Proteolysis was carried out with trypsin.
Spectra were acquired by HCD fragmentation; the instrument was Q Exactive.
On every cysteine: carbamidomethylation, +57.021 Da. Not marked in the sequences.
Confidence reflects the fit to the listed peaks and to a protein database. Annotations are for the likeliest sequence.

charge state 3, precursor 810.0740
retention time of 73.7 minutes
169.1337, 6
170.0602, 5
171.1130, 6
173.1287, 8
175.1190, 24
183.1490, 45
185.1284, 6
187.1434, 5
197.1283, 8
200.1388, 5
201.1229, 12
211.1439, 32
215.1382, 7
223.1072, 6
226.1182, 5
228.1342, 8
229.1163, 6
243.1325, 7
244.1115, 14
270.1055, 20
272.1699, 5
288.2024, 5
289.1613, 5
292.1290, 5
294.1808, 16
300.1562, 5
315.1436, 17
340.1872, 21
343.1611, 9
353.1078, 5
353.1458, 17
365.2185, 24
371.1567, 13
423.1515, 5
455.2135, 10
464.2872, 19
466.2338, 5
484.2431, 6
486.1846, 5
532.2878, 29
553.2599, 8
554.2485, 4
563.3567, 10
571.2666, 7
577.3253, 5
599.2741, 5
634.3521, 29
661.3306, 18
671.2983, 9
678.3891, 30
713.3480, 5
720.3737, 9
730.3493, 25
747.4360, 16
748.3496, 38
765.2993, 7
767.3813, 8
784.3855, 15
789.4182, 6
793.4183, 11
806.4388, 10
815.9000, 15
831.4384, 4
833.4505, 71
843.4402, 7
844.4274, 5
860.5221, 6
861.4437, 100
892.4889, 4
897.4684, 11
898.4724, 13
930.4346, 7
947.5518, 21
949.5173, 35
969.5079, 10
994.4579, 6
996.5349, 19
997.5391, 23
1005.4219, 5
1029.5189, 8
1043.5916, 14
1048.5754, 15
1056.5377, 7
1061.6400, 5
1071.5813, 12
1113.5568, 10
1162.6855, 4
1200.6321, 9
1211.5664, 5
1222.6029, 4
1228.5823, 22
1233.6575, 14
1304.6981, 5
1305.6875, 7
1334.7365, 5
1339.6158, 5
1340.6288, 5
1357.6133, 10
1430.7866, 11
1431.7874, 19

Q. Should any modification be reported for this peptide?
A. Yes. Modification entry: deamidation on N11.

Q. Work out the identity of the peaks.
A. y2 at 294.1808, y3 at 365.2185, y4 at 464.2872, y5 at 563.3567, y6 at 678.3891, y7 at 806.4388, y8 at 969.5079, y9 at 1056.5377, y10 at 1113.5568, y11 at 1228.5823, y12 at 1357.6133, y14^2+ at 784.3855, b4 at 532.2878, b5 at 661.3306, b7 at 861.4437, b9 at 1071.5813, b10 at 1200.6321, b13^2+ at 730.3493, y7-NH3 at 789.4182, y11-NH3 at 1211.5664, y12-H2O at 1339.6158, b7-H2O at 843.4402, b7-NH3 at 844.4274, a7 at 833.4505, a9 at 1043.5916, PLE internal at 340.1872, QDV internal at 343.1611, N(+0.98)GSY internal at 423.1515, PLEN(+0.98) internal at 455.2135, y12-H2O M+1 at 1340.6288

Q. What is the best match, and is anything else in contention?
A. {"RFLDESLPLEN(+0.98)GSYQDVVAFK": "very strong, 99%"}

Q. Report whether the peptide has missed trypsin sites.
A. The chain stayed uncut after R1, which makes 1.

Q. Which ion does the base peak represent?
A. The peak at m/z 861.4437 is assigned to b7, which represents the first 7 residues (RFLDESL), charge 1+.

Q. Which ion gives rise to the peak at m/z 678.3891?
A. The peak at m/z 678.3891 is the ion y6, which here means the last 6 residues (DVVAFK), charge 1+.